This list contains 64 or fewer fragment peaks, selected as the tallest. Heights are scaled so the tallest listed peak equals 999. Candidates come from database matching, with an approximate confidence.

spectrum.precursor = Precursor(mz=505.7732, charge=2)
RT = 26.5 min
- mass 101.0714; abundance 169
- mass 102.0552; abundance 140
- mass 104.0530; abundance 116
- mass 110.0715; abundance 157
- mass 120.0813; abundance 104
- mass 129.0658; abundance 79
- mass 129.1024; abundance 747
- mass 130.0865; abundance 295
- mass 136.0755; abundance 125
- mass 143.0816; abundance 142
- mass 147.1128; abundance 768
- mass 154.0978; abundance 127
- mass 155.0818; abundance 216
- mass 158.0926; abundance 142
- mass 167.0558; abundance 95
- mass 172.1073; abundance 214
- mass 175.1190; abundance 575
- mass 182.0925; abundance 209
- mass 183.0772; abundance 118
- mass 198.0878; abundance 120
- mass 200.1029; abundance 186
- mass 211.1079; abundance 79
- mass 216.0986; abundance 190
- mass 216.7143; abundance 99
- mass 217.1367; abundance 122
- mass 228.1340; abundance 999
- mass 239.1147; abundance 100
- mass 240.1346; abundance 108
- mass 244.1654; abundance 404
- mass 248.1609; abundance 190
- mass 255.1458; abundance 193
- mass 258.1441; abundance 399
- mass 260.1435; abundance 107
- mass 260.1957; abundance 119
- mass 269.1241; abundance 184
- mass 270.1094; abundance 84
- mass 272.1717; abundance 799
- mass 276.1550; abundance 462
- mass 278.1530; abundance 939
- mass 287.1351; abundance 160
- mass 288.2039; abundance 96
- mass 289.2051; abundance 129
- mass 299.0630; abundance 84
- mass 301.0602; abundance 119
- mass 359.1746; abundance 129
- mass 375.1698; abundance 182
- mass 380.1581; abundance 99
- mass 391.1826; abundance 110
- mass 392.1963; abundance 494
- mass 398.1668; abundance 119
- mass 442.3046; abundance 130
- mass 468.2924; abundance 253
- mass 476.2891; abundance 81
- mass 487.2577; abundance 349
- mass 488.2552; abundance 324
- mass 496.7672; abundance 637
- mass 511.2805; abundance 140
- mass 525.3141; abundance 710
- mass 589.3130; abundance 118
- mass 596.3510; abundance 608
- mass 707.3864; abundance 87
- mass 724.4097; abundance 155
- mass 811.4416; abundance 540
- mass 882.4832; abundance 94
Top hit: QASQAGPVPR - firm
PTMs: none | Precursor mass error: +1.3 ppm | Share of listed intensity explained: 38% | Taxon: Homo sapiens | Order not fixed by the main ion series: P7-V8
Matched peaks: {"y1": 175.1190, "y2": 272.1717, "y4": 468.2924, "y5": 525.3141, "y6": 596.3510, "y7": 724.4097, "y8": 811.4416, "y9": 882.4832, "b2": 200.1029, "b3": 287.1351, "y1-NH3": 158.0926, "y2-NH3": 255.1458, "y7-NH3": 707.3864, "b2-H2O": 182.0925, "b2-NH3": 183.0772, "b3-H2O": 269.1241, "b3-NH3": 270.1094, "b4-NH3": 398.1668, "a1": 101.0714, "a2": 172.1073, "prec-H2O++": 496.7672}

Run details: The sample was sourced from Homo sapiens. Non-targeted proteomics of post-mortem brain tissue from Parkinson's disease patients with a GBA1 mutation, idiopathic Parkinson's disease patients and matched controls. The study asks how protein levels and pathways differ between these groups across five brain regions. Sample conditions: material: brain tissue; clinical group: idiopathic Parkinson's disease. Proteins were digested with trypsin. How were the spectra acquired? On Q Exactive HF, using HCD.